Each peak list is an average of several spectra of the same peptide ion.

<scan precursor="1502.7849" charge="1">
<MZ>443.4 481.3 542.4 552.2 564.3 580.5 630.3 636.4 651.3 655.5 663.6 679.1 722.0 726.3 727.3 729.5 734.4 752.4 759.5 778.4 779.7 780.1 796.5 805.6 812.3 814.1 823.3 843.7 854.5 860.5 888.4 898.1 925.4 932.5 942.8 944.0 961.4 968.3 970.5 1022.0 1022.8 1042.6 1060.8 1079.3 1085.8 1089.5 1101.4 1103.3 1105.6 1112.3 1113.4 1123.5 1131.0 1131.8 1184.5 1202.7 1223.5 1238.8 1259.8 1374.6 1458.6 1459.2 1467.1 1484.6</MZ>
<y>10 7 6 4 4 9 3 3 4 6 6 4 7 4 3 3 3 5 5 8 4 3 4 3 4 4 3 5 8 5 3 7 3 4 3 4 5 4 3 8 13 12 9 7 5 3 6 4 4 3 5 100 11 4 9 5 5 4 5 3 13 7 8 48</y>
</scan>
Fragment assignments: y5 at 443.4, y10 at 854.5, y12 at 1022.8, y13 at 1123.5, b11 at 1060.8, b11-18 at 1042.6, b13-18 at 1184.5, p-18 at 1484.6
Best candidate: YTDTPAGAALVAAGPK
Confidence in the match: confident, 99%
PTMs: none
Theoretical neutral mass: 1501.7777 Da
From protein: Phosphoenolpyruvate carboxykinase (ATP) (pckA, P22259)

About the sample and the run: The biological material was derived from Escherichia coli. Dissociation method: CID. MS2 resolution: low (0.5 m/z tolerance).